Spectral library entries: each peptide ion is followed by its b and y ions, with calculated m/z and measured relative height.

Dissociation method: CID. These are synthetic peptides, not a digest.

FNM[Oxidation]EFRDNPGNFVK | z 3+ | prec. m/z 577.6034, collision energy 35
-----
197.128 ... 0.01 "y3++"
246.181 ... 0.02 "y2"
254.150 ... 0.01 "y4++"
262.119 ... 0.10 "b2"
331.187 ... 0.17 "y6++"
388.208 ... 0.02 "y7++"
393.250 ... 0.02 "y3"
409.154 ... 0.05 "b3"
421.187 ... 0.03 "b6++"
445.722 ... 0.02 "y8++"
478.700 ... 0.04 "b7++"
507.293 ... 0.03 "y4"
523.773 ... 0.18 "y9++"
535.722 ... 0.10 "b8++"
538.197 ... 0.06 "b4"
564.314 ... 0.08 "y5"
584.248 ... 0.01 "b9++"
597.307 ... 0.33 "y10++"
612.759 ... 0.01 "b10++"
661.367 ... 0.61 "y6"
661.828 ... 0.61 "y11++"
685.265 ... 0.04 "b5"
735.346 ... 1.00 "y12++"
743.314 ... 0.06 "b12++"
775.410 ... 0.07 "y7"
792.367 ... 0.34 "y13++"
792.849 ... 0.34 "b13++"
841.366 ... 0.02 "b6"
890.437 ... 0.03 "y8"
956.393 ... 0.01 "b7"
1046.538 ... 0.01 "y9"
1070.436 ... 0.03 "b8"
1193.606 ... 0.01 "y10"
1224.510 ... 0.01 "b10"
1322.649 ... 0.01 "y11"
1469.684 ... 0.01 "y12"
-----

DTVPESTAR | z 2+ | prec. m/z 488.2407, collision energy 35
-----
175.119 ... 0.03 "y1"
217.082 ... 0.04 "b2"
246.156 ... 0.01 "y2"
282.143 ... 0.01 "y5++"
316.150 ... 0.16 "b3"
330.669 ... 0.34 "y6++"
347.204 ... 0.01 "y3"
380.203 ... 0.13 "y7++"
413.203 ... 0.02 "b4"
430.727 ... 0.01 "y8++"
434.236 ... 0.04 "y4"
542.246 ... 0.02 "b5"
563.278 ... 0.01 "y5"
629.278 ... 0.02 "b6"
660.331 ... 1.00 "y6"
730.325 ... 0.01 "b7"
759.400 ... 0.04 "y7"
801.362 ... 0.01 "b8"
-----

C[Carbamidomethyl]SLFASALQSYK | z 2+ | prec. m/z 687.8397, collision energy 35
-----
248.070 ... 0.09 "b2"
310.176 ... 0.05 "y2"
355.198 ... 0.02 "y6++"
361.154 ... 0.46 "b3"
397.208 ... 0.31 "y3"
434.232 ... 0.01 "y8++"
508.222 ... 0.54 "b4"
525.267 ... 0.39 "y4"
564.308 ... 0.03 "y10++"
579.260 ... 0.15 "b5"
607.824 ... 0.01 "y11++"
638.351 ... 0.83 "y5"
666.292 ... 0.10 "b6"
709.388 ... 0.28 "y6"
737.329 ... 0.47 "b7"
796.420 ... 0.83 "y7"
850.413 ... 0.26 "b8"
867.457 ... 1.00 "y8"
978.471 ... 0.15 "b9"
1014.525 ... 0.80 "y9"
1065.503 ... 0.03 "b10"
1127.609 ... 0.24 "y10"
1214.642 ... 0.01 "y11"
1228.567 ... 0.04 "b11"
-----

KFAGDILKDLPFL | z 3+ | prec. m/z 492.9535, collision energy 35
-----
138.589 ... 0.01 "b2++"
174.108 ... 0.01 "b3++"
260.132 ... 0.01 "b5++"
276.171 ... 0.01 "b2"
279.170 ... 0.09 "y2"
316.674 ... 0.01 "b6++"
347.208 ... 0.01 "b3"
366.718 ... 0.01 "y6++"
373.216 ... 0.02 "b7++"
376.223 ... 0.30 "y3"
437.263 ... 0.02 "b8++"
479.802 ... 0.01 "y8++"
494.777 ... 0.01 "b9++"
519.256 ... 0.04 "b5"
537.316 ... 0.02 "y9++"
565.826 ... 0.01 "y10++"
599.845 ... 0.37 "b11++"
601.345 ... 0.10 "y11++"
604.334 ... 0.01 "y5"
632.340 ... 0.10 "b6"
673.379 ... 1.00 "b12++"
732.429 ... 0.06 "y6"
745.424 ... 0.11 "b7"
845.513 ... 0.02 "y7"
873.519 ... 0.01 "b8"
958.597 ... 0.01 "y8"
988.546 ... 0.01 "b9"
1073.624 ... 0.01 "y9"
1101.630 ... 0.01 "b10"
1130.646 ... 0.01 "y10"
1201.683 ... 0.01 "y11"
1348.751 ... 0.01 "y12"
-----

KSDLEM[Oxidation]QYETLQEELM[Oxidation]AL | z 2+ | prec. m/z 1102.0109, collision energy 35
-----
331.161 ... 0.01 "b3"
350.174 ... 0.07 "y3"
444.245 ... 0.03 "b4"
463.258 ... 0.09 "y4"
570.747 ... 0.01 "b9++"
573.288 ... 0.09 "b5"
592.301 ... 0.04 "y5"
621.271 ... 0.01 "b10++"
677.813 ... 0.01 "b11++"
720.323 ... 0.11 "b6"
721.344 ... 0.10 "y6"
741.843 ... 0.02 "b12++"
806.364 ... 0.06 "b13++"
848.382 ... 0.20 "b7"
849.402 ... 0.35 "y7"
870.885 ... 0.13 "b14++"
927.427 ... 0.26 "b15++"
962.486 ... 0.19 "y8"
1000.945 ... 0.70 "b16++"
1011.445 ... 0.33 "b8"
1036.464 ... 1.00 "b17++"
1063.534 ... 0.19 "y9"
1140.488 ... 0.46 "b9"
1192.577 ... 0.12 "y10"
1241.535 ... 0.22 "b10"
1354.620 ... 0.72 "b11"
1355.640 ... 0.41 "y11"
1482.678 ... 0.39 "b12"
1483.698 ... 0.23 "y12"
1611.721 ... 0.25 "b13"
1630.734 ... 0.06 "y13"
1740.763 ... 0.23 "b14"
1759.776 ... 0.02 "y14"
1853.847 ... 0.27 "b15"
1872.861 ... 0.02 "y15"
1987.887 ... 0.01 "y16"
-----